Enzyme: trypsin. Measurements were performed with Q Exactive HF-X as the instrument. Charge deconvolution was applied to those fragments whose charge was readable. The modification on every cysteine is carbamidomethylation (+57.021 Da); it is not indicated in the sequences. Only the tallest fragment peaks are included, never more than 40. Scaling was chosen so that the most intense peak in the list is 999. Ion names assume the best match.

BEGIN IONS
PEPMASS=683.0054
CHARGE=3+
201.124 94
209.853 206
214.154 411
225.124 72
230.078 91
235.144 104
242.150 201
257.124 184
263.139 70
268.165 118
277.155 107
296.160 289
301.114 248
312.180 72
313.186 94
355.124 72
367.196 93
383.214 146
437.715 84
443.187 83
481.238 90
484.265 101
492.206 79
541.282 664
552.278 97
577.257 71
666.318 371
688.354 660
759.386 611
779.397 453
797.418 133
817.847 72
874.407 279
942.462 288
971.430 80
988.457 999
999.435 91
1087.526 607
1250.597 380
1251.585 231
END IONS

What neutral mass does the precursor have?
It comes to 2045.994 Da, via (m/z − 1.00728) × 3.

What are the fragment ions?
mz,ion
988.457,y9
541.282,y5
688.354,y6
759.386,y7
1087.526,y10
779.397,b8-18
214.154,a2
1250.597,y11
666.318,b7-18
296.160,b3-17
942.462,b9-18
874.407,y8
301.114,NAD internal
242.150,b2
257.124,AAN internal
383.214,y3
797.418,b8
277.155,IY internal
235.144,YV-28 internal
484.265,y4
552.278,b6-17
313.186,b3
367.196,b4-17
230.078,ND internal
481.238,b5-17
437.715,y8^2+
971.430,y9-17
492.206,YVND internal
225.124,b2-17
312.180,y2
263.139,YV internal

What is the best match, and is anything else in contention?
QLAANADIYVNDAFGTAHR (99%)